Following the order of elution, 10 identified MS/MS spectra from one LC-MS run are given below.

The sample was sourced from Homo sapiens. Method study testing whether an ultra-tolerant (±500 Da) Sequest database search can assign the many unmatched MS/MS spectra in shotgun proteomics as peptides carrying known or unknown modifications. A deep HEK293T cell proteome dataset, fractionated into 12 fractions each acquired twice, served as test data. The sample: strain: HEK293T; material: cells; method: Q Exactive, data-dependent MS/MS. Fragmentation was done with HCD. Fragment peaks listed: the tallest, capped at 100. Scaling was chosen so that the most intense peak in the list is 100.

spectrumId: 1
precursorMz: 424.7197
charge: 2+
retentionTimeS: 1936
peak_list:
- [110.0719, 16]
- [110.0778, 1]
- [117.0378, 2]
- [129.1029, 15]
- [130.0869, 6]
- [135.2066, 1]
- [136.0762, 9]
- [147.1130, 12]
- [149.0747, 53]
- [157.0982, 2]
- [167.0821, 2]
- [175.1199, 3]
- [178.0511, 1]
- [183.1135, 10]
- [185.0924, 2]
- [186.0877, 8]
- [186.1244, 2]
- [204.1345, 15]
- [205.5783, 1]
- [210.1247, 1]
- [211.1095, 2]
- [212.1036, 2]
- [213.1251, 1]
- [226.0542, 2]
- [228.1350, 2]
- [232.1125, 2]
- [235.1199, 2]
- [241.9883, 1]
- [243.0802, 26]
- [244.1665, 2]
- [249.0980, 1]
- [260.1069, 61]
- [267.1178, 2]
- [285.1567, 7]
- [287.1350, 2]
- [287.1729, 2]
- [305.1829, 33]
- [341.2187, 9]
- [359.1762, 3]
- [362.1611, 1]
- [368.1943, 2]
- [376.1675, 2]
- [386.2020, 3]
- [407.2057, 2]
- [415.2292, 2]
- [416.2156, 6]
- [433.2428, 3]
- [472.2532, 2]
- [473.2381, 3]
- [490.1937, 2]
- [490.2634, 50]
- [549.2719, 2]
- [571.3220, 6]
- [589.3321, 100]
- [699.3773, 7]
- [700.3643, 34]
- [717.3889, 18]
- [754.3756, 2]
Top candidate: MQVGQTGK 99%
Intensity explained: 76% | Protein match: Electron transfer flavoprotein subunit alpha, mitochondrial (ETFA, P13804)
Peaks accounted for: y6 589.3321 | b2 260.1069 | y5 490.2634 | y7-NH3 700.3643 | y3 305.1829 | b2-NH3 243.0802 | y7 717.3889 | y1-H2O 129.1029 | y2 204.1345 | y1 147.1130 | int GQ 186.0877 | int QVG 285.1567 | y7-H2O 699.3773 | y6-H2O 571.3220 | y1-NH3 130.0869 | y4-NH3 416.2156 | int VGQT 386.2020 | y4 433.2428 | b3 359.1762 | y5-NH3 473.2381 | y5-H2O 472.2532 | y2-H2O 186.1244 | y4-H2O 415.2292 | y3-H2O 287.1729 | int QV 228.1350 | int GQT 287.1350 | int VG 157.0982 | a2 232.1125

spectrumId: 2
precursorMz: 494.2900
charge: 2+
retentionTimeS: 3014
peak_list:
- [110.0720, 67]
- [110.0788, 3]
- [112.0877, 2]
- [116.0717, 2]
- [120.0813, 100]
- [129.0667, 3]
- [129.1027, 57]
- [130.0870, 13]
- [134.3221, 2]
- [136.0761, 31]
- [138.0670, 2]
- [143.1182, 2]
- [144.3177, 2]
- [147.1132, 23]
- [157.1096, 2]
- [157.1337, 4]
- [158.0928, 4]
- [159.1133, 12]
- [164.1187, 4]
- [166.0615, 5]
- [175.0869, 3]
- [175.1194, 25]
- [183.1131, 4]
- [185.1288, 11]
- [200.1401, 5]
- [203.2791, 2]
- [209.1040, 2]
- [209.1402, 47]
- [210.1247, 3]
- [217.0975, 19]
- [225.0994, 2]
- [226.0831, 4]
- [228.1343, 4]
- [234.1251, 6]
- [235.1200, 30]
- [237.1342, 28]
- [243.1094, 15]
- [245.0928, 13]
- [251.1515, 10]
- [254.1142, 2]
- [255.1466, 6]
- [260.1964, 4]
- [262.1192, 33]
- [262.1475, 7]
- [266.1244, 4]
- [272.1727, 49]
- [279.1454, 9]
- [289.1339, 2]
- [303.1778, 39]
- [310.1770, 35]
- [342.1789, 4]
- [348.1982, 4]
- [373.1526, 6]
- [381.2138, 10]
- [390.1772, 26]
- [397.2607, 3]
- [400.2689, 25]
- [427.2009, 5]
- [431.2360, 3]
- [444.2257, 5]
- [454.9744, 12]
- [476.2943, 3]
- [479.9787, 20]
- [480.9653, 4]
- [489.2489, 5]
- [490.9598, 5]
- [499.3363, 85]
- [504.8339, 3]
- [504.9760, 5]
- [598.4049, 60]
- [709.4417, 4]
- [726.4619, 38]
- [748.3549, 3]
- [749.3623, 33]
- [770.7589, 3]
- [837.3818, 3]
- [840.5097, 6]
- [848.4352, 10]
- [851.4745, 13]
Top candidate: FNQVVKPR 99%
Intensity explained: 45% | Protein match: G-patch domain and KOW motifs-containing protein (GPKOW, Q92917)
Peaks accounted for: Imm-F 120.0813 | y4 499.3363 | y5 598.4049 | y2 272.1727 | y6 726.4619 | b2 262.1192 | b3 390.1772 | y1 175.1194 | y3 400.2689 | int NQ 243.1094 | b2-NH3 245.0928 | y2-NH3 255.1466 | b3-NH3 373.1526 | y7 840.5097 | a2 234.1251 | b4 489.2489 | int QV-CO 200.1401 | y1-NH3 158.0928 | int QV 228.1343 | int NQV 342.1789 | y6-NH3 709.4417 | Imm-R-NH3 112.0877 | y1-H2O 157.1096

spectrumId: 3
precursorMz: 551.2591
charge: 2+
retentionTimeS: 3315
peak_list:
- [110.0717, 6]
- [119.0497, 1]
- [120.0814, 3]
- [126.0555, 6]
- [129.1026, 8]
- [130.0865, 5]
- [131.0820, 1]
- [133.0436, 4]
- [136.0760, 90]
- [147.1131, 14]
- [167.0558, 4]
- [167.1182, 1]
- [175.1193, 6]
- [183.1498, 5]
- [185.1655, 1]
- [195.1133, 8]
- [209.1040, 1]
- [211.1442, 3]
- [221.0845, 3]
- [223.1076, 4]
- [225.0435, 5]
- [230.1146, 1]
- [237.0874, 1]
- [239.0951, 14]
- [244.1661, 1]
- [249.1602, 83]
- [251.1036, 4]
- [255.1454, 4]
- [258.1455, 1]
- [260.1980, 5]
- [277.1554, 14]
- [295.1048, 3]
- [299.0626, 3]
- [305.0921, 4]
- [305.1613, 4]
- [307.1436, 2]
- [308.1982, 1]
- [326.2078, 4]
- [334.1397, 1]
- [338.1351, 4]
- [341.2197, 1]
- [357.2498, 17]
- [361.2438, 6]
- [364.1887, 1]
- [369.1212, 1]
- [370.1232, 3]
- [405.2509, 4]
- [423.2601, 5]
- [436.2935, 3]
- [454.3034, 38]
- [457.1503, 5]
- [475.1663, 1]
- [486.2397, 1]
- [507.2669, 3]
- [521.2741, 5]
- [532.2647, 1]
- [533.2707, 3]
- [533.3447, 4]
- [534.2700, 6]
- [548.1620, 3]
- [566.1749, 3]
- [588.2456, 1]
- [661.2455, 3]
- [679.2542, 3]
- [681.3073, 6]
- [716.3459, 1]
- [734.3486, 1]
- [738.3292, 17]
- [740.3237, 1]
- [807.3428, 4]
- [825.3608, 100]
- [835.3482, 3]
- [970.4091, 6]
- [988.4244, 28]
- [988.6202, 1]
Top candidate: IYSGC[+57.0215]C[+57.0215]TLK 99%
Intensity explained: 65% | Protein match: Heterogeneous nuclear ribonucleoprotein L (HNRNPL, P14866)
Peaks accounted for: y7 825.3608 | Imm-Y 136.0760 | a2 249.1602 | y8 988.4244 | y6 738.3292 | y1 147.1131 | b2 277.1554 | y1-H2O 129.1026 | y5 681.3073 | y8-H2O 970.4091 | y3 361.2438 | y4 521.2741 | y1-NH3 130.0865 | y2 260.1980 | Imm-C(cam) 133.0436 | int YS 251.1036 | int YS-CO 223.1076 | y7-H2O 807.3428 | int SGC[+57.0215] 305.0921 | b3 364.1887

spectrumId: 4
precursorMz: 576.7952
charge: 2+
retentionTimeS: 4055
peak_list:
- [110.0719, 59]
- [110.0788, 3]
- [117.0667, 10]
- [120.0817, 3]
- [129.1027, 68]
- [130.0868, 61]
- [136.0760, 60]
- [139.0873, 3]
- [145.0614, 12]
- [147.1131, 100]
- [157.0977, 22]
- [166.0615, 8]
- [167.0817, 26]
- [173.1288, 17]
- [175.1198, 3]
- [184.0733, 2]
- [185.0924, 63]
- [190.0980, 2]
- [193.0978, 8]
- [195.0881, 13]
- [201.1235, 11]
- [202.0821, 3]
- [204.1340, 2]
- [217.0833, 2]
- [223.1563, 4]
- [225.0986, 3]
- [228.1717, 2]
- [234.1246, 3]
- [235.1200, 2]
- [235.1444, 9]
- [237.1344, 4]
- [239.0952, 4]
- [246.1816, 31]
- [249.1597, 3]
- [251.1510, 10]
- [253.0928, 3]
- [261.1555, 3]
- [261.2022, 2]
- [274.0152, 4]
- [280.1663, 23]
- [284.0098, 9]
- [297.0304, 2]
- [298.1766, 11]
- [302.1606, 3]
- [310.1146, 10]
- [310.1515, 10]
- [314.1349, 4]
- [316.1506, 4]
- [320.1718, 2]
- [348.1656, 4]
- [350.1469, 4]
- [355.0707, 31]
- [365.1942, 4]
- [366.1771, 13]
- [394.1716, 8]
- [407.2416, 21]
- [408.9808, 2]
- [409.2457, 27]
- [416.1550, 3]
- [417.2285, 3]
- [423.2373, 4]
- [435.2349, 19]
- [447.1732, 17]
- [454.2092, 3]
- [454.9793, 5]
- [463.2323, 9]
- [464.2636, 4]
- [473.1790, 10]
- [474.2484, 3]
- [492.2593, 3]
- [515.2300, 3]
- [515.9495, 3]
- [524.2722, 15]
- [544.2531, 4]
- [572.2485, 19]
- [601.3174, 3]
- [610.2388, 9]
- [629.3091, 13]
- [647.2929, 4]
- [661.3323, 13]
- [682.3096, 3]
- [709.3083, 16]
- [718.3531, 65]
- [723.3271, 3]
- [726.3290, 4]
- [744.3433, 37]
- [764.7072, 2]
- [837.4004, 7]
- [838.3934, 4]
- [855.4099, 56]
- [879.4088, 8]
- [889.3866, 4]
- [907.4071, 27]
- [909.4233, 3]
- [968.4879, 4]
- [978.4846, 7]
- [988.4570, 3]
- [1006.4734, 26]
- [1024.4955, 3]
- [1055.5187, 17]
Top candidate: PSIHGHDYVK 99%
Intensity explained: 76% | Protein match: DNA replication licensing factor MCM3 (MCM3, P25205)
Peaks accounted for: y1 147.1131 | y1-H2O 129.1027 | y6 718.3531 | b2 185.0924 | y1-NH3 130.0868 | Imm-Y 136.0760 | Imm-H 110.0719 | y7 855.4099 | b7 744.3433 | y2 246.1816 | y3 409.2457 | b8 907.4071 | b9 1006.4734 | b2-H2O 167.0817 | b3-H2O 280.1663 | a2 157.0977 | a4 407.2416 | b4 435.2349 | int SI-CO 173.1288 | y9 1055.5187 | int HGHD 447.1732 | y4 524.2722 | int HG 195.0881 | y5 661.3323 | int SI 201.1235 | b3 298.1766 | int GHD 310.1146 | int GHDY 473.1790 | int IH 251.1510 | a8 879.4088 | a9 978.4846 | y7-H2O 837.4004 | a5 464.2636 | b7-H2O 726.3290 | y8 968.4879 | y7-NH3 838.3934 | int IH-CO 223.1563 | b5 492.2593 | b9-H2O 988.4570 | int HD-CO 225.0986 | int HD 253.0928 | int HDY 416.1550 | b4-H2O 417.2285 | b8++ 454.2092 | b5-H2O 474.2484 | y2-H2O 228.1717

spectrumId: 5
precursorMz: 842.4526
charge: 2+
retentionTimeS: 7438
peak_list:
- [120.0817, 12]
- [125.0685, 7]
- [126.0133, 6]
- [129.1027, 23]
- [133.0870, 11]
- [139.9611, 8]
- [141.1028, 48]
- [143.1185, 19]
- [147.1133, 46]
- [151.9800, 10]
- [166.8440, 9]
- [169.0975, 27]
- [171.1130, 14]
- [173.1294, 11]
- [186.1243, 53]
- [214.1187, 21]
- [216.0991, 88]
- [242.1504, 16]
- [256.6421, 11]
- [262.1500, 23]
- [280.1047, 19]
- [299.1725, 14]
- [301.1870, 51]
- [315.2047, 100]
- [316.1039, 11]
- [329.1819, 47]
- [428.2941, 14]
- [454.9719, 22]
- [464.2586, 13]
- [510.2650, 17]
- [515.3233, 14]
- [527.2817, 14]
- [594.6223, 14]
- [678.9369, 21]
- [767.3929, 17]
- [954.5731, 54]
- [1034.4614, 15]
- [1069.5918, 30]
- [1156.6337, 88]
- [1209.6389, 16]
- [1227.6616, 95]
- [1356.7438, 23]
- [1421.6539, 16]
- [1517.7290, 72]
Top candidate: SAGLQASDLPASASLPAK 99%
Intensity explained: 66% | Protein match: Amino acid transporter heavy chain SLC3A2 (SLC3A2, P08195)
Peaks accounted for: y3 315.2047 | y13 1227.6616 | b3 216.0991 | y12 1156.6337 | y10 954.5731 | a4 301.1870 | int PA-CO 141.1028 | b4 329.1819 | y1 147.1133 | y11 1069.5918 | int PA 169.0975 | y1-H2O 129.1027 | int GL-CO 143.1185 | b6-H2O 510.2650 | int LQ 242.1504 | y13-H2O 1209.6389 | int GL 171.1130 | int GLQ 299.1725 | int PASASL 527.2817 | y4 428.2941 | y5 515.3233

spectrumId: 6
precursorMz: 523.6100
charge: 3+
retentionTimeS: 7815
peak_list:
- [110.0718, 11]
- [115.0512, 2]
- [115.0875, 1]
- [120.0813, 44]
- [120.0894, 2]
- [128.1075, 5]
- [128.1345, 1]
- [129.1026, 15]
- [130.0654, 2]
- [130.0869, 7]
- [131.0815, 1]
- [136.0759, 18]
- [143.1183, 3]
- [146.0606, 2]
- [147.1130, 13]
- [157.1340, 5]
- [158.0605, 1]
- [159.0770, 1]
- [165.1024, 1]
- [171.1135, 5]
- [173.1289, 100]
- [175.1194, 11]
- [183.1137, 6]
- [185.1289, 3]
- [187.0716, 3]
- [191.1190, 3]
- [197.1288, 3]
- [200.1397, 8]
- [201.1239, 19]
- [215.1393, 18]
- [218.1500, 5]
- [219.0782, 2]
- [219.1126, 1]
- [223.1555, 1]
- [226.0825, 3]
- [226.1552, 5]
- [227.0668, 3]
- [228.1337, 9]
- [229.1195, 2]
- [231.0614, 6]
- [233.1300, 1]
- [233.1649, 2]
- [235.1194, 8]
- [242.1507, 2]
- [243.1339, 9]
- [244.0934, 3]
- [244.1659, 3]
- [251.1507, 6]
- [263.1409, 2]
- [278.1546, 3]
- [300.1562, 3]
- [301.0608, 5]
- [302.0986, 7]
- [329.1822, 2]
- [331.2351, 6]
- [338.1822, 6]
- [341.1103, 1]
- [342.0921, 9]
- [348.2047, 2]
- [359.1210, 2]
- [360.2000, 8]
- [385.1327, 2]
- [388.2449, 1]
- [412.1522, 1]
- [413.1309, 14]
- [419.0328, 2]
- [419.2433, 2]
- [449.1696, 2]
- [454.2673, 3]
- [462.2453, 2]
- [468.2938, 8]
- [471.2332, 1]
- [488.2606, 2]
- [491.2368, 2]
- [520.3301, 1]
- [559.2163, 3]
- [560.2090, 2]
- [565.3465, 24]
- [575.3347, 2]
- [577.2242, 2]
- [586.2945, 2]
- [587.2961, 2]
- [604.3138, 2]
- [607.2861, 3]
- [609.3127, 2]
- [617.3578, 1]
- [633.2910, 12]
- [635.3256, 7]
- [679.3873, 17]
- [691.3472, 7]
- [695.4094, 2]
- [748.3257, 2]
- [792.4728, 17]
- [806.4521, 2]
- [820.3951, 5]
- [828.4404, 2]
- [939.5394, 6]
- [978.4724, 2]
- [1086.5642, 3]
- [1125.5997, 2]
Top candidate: SIQDDAFINPHLAK 99%
Intensity explained: 61% | Protein match: Atypical kinase COQ8A, mitochondrial (COQ8A, Q8NI60)
Peaks accounted for: a2 173.1289 | Imm-F 120.0813 | y5 565.3465 | b2 201.1239 | y7 792.4728 | y6 679.3873 | y1-H2O 129.1026 | y1 147.1130 | Imm-H 110.0718 | int IN 228.1337 | y2-H2O 200.1397 | int PH 235.1194 | y4 468.2938 | y1-NH3 130.0869 | int DDA 302.0986 | int HL 251.1507 | y8 939.5394 | y3 331.2351 | int DD 231.0614 | b2-H2O 183.1137 | y2 218.1500 | int LA-CO 157.1340 | int QD 244.0934 | int DA 187.0716 | int LA 185.1289 | int AF-CO 191.1190 | int PHL 348.2047 | int INPH 462.2453 | int QDD 359.1210 | b3 329.1822 | int PHLA 419.2433 | int IQ 242.1507 | y10 1125.5997 | int DDAF 449.1696 | int HL-CO 223.1555 | int DA-CO 159.0770 | int AF 219.1126

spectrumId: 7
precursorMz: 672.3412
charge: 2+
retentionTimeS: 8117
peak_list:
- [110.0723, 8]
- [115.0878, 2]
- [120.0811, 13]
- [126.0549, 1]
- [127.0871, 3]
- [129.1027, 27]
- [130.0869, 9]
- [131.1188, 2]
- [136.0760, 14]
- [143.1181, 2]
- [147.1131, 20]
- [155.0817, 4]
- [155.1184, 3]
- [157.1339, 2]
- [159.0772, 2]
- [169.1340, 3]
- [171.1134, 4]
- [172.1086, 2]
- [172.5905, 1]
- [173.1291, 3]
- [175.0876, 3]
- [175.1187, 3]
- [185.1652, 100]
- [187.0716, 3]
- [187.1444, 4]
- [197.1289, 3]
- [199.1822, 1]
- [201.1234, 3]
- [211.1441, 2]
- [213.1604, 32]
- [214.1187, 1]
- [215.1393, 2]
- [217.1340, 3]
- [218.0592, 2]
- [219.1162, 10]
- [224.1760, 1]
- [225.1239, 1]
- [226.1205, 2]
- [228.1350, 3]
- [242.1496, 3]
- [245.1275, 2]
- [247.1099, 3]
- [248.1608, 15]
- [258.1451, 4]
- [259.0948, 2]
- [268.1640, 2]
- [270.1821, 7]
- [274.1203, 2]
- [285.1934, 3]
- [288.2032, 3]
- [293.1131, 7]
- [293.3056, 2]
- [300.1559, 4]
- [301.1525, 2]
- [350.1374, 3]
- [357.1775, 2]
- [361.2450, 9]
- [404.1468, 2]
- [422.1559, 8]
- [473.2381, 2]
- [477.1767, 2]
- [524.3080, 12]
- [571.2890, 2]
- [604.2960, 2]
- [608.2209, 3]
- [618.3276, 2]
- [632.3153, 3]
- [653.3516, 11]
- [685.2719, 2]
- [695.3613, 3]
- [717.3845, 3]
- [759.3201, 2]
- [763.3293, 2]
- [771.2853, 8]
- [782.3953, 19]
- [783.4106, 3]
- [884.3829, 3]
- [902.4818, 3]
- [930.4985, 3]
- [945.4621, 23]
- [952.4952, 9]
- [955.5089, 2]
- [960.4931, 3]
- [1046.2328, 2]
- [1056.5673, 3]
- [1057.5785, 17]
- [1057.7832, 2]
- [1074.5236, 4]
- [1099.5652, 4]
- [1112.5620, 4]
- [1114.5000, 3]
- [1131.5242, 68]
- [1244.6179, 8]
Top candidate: VLGEYEEYITK 99%
Intensity explained: 67% | Protein match: Ornithine aminotransferase, mitochondrial (OAT, P04181)
Peaks accounted for: a2 185.1652 | y9 1131.5242 | b2 213.1604 | y1-H2O 129.1027 | y7 945.4621 | y1 147.1131 | y6 782.3953 | y2 248.1608 | Imm-Y 136.0760 | y4 524.3080 | y5 653.3516 | y1-NH3 130.0869 | y3 361.2450 | y10 1244.6179 | int EYE 422.1559 | b3 270.1821 | int EY 293.1131 | int IT-CO 187.1444 | int LG 171.1134 | int LGE 300.1559 | int IT-H2O 197.1289 | int GEY 350.1374 | int GE 187.0716 | y9-NH3 1114.5000 | int IT 215.1393 | int EYE-H2O 404.1468 | int GE-CO 159.0772 | y7++ 473.2381 | int EE 259.0948 | int LG-CO 143.1181

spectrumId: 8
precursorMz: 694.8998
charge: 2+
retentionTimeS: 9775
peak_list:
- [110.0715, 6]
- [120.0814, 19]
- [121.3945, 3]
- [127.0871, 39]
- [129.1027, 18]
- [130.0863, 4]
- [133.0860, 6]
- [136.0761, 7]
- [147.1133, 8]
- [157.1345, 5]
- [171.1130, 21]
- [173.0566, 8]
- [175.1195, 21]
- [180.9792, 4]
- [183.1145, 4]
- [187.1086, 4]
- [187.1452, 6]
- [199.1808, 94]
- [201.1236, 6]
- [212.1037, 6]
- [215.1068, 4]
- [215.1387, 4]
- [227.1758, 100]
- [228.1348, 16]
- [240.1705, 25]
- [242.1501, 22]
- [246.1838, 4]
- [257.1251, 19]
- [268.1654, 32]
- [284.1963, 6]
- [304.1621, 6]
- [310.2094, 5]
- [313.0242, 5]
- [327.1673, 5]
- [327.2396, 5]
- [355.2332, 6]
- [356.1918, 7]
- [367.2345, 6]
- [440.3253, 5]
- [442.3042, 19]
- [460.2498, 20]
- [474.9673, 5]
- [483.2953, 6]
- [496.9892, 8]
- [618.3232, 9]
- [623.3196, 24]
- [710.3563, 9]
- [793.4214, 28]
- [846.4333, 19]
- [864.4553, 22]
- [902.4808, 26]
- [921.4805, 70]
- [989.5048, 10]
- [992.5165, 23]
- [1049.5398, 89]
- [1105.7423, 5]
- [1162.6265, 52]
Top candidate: LLLGAGAVAYGVRE 99%
Intensity explained: 62% | Protein match: Prohibitin-2 (PHB2, Q99623)
Peaks accounted for: b2 227.1758 | a2 199.1808 | y11 1049.5398 | y9 921.4805 | y12 1162.6265 | y7 793.4214 | y5 623.3196 | y10 992.5165 | int LGA 242.1501 | y8 864.4553 | int LG 171.1130 | y4 460.2498 | int GAGA 257.1251 | int GAV 228.1348 | Imm-Y 136.0761 | y2 304.1621 | int LLGA 355.2332 | int LLG 284.1963

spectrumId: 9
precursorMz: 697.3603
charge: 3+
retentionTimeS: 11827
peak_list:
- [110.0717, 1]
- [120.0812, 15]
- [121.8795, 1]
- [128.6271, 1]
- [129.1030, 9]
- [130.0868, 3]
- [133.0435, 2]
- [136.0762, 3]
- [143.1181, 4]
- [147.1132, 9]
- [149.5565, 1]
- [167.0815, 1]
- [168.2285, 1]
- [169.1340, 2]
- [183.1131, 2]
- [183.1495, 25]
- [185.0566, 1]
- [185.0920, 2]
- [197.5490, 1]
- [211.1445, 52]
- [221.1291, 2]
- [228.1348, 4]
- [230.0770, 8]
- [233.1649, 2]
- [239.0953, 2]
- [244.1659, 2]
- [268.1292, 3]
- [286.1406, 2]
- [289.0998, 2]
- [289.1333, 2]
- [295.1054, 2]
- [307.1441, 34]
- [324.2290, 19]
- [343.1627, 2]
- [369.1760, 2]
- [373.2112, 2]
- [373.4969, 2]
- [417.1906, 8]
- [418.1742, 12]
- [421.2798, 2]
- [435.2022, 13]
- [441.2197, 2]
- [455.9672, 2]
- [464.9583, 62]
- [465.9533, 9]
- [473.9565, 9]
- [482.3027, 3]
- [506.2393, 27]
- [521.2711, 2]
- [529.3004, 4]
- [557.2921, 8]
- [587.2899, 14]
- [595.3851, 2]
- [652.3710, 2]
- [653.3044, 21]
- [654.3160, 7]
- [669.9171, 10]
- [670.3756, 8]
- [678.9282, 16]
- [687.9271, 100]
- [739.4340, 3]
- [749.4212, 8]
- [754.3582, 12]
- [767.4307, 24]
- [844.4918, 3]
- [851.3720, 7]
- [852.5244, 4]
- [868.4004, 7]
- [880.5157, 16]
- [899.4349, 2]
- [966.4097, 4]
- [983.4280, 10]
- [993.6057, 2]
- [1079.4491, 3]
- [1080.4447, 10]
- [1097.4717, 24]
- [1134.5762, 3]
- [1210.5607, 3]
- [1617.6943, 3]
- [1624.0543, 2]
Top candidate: PLLPSTTGLLNDNTFAQC[+57.0215]K 99%
Intensity explained: 58% | Protein match: D-3-phosphoglycerate dehydrogenase (PHGDH, O43175)
Peaks accounted for: b2 211.1445 | y2 307.1441 | y4 506.2393 | a2 183.1495 | b8 767.4307 | y9 1097.4717 | y5 653.3044 | b3 324.2290 | b9 880.5157 | Imm-F 120.0812 | y3 435.2022 | y6 754.3582 | y3-NH3 418.1742 | y8 983.4280 | y9-NH3 1080.4447 | y1 147.1132 | y1-H2O 129.1030 | b8-H2O 749.4212 | int PSTTGL 557.2921 | int ND 230.0770 | y3-H2O 417.1906 | y7 868.4004 | y7-NH3 851.3720 | int LN 228.1348 | a9 852.5244 | y8-NH3 966.4097 | int PST-H2O 268.1292 | a8 739.4340 | y10 1210.5607 | y1-NH3 130.0868 | b10 993.6057 | b4 421.2798 | y2-H2O 289.1333 | int PST 286.1406 | int LND 343.1627 | int QC[+57.0215] 289.0998 | int TTGL 373.2112 | Imm-C(cam) 133.0435 | int PS 185.0920 | int PS-H2O 167.0815

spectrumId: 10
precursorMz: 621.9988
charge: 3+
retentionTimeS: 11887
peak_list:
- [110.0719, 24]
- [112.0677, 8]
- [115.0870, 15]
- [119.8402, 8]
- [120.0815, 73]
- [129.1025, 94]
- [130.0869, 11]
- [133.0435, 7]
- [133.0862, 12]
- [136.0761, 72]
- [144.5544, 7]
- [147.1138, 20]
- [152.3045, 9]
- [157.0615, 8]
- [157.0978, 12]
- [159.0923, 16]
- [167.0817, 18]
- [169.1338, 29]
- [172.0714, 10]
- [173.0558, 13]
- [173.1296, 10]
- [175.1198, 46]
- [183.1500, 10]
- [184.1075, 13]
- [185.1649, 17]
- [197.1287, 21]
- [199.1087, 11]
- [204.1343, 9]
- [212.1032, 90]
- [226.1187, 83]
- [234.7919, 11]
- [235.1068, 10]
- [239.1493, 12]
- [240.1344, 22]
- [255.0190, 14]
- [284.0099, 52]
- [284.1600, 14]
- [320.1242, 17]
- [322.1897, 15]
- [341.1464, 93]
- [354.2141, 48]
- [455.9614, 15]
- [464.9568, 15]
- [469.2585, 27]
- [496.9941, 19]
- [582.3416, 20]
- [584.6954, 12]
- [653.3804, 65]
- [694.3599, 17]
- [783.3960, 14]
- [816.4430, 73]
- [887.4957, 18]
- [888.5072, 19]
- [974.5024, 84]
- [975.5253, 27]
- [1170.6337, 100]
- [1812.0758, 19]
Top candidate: PNEPQKPVSAYALFFR 99%
Intensity explained: 61%
Peaks accounted for: y10 1170.6337 | b3 341.1464 | b2 212.1032 | y8 974.5024 | int PQ 226.1187 | y6 816.4430 | Imm-F 120.0815 | Imm-Y 136.0761 | y5 653.3804 | int PQK 354.2141 | y1 175.1198 | int PV-CO 169.1338 | y3 469.2585 | int PV 197.1287 | y4 582.3416 | b6 694.3599 | y2 322.1897 | int PVS 284.1600 | a2 184.1075 | int AY 235.1068